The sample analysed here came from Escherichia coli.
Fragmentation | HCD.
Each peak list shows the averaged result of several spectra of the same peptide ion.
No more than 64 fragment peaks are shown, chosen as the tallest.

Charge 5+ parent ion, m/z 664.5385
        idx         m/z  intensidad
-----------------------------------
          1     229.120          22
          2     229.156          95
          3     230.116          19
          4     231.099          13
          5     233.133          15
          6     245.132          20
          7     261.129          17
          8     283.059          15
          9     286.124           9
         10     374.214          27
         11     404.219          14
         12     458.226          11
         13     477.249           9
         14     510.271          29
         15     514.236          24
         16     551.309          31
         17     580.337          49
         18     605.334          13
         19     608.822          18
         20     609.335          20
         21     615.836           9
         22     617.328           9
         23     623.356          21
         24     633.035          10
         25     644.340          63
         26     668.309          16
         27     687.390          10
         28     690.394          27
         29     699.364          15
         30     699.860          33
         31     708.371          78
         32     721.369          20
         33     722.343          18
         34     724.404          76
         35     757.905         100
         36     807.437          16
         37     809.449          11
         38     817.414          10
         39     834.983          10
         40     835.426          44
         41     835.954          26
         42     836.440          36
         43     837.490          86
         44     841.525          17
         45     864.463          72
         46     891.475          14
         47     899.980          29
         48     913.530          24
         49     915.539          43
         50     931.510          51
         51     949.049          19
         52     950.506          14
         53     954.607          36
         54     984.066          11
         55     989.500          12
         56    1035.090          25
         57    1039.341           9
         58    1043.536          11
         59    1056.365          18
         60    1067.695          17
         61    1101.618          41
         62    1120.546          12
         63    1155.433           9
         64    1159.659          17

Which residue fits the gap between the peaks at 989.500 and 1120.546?
Observed 131.046, residue mass 131.040, matched to methionine (M).

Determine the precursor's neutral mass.
With 1.00728 as the proton mass, (m/z − 1.00728) × 5 = 3317.656 Da.

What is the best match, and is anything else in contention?
1. TETKDFLPGMLDATAGGVVQADEQLLESARR, probability 99%

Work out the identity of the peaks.
757.905 y13++, 708.371 y12++, 864.463 y16++, 644.340 y11++, 835.426 b7, 1101.618 y9, 836.440 b7 13C, 699.860 y12-NH3++, 551.309 y9++, 899.980 y17++, 835.954 y15++, 514.236 internal-PGMLD, 229.120 internal-LD, 245.132 internal-ML, 609.335 y10++ 13C, 230.116 internal-TAG, 608.822 y10++, 722.343 b6, 807.437 y14++, 699.364 y12-H2O++, 891.475 y17-NH3++, 950.506 y18++, 231.099 b2, 1120.546 b10, 989.500 b9, 458.226 b8-NH3++, 1043.536 y20++, 817.414 b7-H2O, 286.124 internal-PGM

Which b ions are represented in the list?
b2, b6, b7, b9 and b10.

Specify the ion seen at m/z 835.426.
mz=835.426; ion=b7; description=the first 7 residues (TETKDFL), charge 1+

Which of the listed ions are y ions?
y9, y10, y11, y12, y13, y14, y15, y16, y17, y18 and y20.